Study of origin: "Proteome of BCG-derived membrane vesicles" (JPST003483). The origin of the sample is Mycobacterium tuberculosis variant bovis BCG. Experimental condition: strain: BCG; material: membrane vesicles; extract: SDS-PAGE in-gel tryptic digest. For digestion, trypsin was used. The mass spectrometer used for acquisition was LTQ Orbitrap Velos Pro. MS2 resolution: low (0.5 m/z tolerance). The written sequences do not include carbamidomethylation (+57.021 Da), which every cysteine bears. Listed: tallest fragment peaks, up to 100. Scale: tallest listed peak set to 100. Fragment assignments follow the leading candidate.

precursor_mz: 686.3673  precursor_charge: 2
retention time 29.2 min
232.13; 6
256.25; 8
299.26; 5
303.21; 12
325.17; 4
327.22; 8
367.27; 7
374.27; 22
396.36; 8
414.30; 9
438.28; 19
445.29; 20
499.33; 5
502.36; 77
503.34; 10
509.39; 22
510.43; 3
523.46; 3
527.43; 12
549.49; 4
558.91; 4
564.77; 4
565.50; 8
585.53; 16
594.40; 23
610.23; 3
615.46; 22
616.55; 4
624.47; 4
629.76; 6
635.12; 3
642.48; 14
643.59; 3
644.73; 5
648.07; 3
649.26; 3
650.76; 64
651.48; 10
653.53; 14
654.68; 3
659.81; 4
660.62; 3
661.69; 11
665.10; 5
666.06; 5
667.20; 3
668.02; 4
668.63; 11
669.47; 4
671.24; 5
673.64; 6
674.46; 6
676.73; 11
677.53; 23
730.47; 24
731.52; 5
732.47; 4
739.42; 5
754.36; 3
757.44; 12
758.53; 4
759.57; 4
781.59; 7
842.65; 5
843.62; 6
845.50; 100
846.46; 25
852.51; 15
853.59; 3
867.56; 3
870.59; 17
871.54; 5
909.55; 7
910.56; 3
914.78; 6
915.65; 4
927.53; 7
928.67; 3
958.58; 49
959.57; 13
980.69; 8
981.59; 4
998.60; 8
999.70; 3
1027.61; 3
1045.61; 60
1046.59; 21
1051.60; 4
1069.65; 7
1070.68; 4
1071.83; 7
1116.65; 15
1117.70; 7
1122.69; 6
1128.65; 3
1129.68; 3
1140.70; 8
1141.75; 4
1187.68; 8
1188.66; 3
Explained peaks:
* 845.50 = y9
* 502.36 = y6
* 1045.61 = y11
* 958.58 = y10
* 846.46 = y9+i
* 730.47 = y8
* 594.40 = y13²⁺
* 677.53 = precursor-H2O²⁺
* 615.46 = y7
* 374.27 = y4
* 509.39 = b6-H2O
* 1046.59 = y11+i
* 445.29 = y5
* 870.59 = b9
* 585.53 = y13-H2O²⁺
* 1116.65 = y12
* 852.51 = b9-H2O
* 642.48 = b7
* 959.57 = y10+i
* 527.43 = b6
* 303.21 = y3
* 757.44 = b8
* 503.34 = y6+i
* 414.30 = b5
* 256.25 = b3
* 327.22 = b4
* 1187.68 = y13
* 998.60 = b11
* 1140.70 = b13
* 396.36 = b5-H2O
* 909.55 = b10-H2O
* 1069.65 = b12
* 927.53 = b10
* 1117.70 = y12+i
* 232.13 = y2
* 1122.69 = b13-H2O
* 739.42 = b8-H2O
* 871.54 = b9+i
* 299.26 = a4
* 731.52 = y8+i
* 499.33 = a6
* 1051.60 = b12-H2O
* 1070.68 = b12+i
* 1141.75 = b13+i
* 616.55 = y7+i
* 758.53 = b8+i
* 624.47 = b7-H2O
* 853.59 = b9-H2O+i
* 928.67 = b10+i
* 510.43 = b6-H2O+i
* 1027.61 = y11-H2O
* 910.56 = b10-H2O+i
* 1188.66 = y13+i
* 643.59 = b7+i
* 999.70 = b11+i
Ranking:
  LAAASIDDIGAAAGR | 0.99
Mods: none | Monoisotopic mass: 1370.7154 Da | Mass error: +3.4 ppm | Order not shown by the fragments: L1-A2, G14-R15